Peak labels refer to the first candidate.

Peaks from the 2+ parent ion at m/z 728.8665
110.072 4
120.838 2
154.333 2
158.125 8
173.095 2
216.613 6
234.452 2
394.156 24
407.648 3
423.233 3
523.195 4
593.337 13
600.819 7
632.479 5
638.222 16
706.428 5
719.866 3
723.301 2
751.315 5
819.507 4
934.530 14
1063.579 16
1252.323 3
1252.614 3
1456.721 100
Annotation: y3 at 423.233, y5 at 593.337, y6 at 706.428, y7 at 819.507, y8 at 934.530, y9 at 1063.579, y10²⁺ at 600.819, b3 at 394.156, b4 at 523.195, b5 at 638.222, b6 at 751.315, precursor-H2O²⁺ at 719.866, precursor at 1456.721, imm(H) at 110.072
Top candidate: C(pyrocam)IHEDLLGLTFR - 75%
Precursor neutral mass: 1455.718 Da

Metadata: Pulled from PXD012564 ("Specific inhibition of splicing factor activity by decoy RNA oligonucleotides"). Origin (species): Homo sapiens. Decoy RNA oligonucleotides made of tandem repeats of a splicing factor binding motif were designed to bind and inhibit RBFOX1/2, PTBP1 and SRSF1. Biotinylated decoys or a scrambled control oligonucleotide were used to pull down proteins from HEK293 nuclear extracts, in triplicate, and the bound proteins were identified by label-free proteomics. Recorded for this sample: strain: HEK293; material: nuclear extract; extract: biotinylated RNA oligonucleotide pull-down. Proteolysis was carried out with trypsin. The mass spectrometer was Q Exactive. Charge deconvolution was applied to those fragments whose charge was readable.